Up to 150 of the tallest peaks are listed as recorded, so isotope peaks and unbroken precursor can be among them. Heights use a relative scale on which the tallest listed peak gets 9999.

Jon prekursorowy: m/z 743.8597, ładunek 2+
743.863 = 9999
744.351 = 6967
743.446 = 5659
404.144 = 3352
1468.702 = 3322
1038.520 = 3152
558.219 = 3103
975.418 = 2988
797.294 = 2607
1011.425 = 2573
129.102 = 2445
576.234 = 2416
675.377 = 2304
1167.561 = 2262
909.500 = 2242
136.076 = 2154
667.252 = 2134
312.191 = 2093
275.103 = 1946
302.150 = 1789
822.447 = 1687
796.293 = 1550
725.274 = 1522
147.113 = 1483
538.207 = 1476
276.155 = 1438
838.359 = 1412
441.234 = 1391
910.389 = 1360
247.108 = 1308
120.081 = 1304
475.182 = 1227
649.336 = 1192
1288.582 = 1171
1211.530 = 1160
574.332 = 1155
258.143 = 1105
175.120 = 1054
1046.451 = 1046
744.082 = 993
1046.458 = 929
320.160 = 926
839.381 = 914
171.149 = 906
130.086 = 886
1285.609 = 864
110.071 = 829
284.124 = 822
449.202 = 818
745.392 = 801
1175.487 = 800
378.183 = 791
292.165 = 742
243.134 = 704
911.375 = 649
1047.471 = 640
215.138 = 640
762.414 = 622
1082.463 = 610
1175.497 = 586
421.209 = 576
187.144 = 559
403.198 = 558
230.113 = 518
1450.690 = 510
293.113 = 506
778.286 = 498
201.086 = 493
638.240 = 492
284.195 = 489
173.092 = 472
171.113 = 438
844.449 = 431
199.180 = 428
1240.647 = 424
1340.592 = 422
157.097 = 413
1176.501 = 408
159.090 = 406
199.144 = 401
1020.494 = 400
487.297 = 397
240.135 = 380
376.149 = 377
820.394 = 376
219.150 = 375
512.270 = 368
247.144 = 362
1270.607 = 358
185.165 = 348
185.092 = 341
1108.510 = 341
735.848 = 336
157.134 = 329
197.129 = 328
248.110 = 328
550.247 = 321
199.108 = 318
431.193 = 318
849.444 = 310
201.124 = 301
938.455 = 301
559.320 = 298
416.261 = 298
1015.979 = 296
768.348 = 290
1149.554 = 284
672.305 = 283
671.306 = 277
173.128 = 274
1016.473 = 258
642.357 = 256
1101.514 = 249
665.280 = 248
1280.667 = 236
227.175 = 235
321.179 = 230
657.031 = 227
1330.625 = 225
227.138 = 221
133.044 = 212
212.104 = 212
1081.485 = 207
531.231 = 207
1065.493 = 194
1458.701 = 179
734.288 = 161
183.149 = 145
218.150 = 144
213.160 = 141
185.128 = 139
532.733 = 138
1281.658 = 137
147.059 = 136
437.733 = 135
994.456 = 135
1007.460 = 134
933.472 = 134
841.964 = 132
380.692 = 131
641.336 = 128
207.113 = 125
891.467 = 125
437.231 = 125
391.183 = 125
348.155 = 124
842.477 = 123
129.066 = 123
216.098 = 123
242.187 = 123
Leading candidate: K[Formyl]YEESFTSALQR
Estimated probability: 50%
Not ruled out: [Formyl]-KYEESFTSALQR - 35%
The peaks do not settle the modification site.
Fragment assignments, assuming the first: 743.863 -> prec++, 1038.520 -> y9, 129.102 -> a1, 675.377 -> y6, 1167.561 -> y10, 136.076 -> Y immonium, 302.150 -> b2-H2O, 822.447 -> y7, 120.081 -> F immonium, 574.332 -> y5, 175.120 -> y1, 320.160 -> b2, 449.202 -> b3, 292.165 -> a2, 421.209 -> a3, 487.297 -> y4, 431.193 -> b3-H2O, 416.261 -> y3, 1149.554 -> y10-H2O, 665.280 -> b5, 1330.625 -> y11, 891.467 -> y8-H2O

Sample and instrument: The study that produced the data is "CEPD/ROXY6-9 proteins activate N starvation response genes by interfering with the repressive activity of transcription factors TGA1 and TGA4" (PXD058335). The sample was sourced from Arabidopsis thaliana. Conditions of this sample: strain: Col-0; material: root; treatment: biotin 150 µM, 1 h; extract: streptavidin pull-down of biotinylated proteins. The proteins had been digested by trypsin. The peptides were measured on Q Exactive HF. Note that fragments of known charge are reported as if singly charged.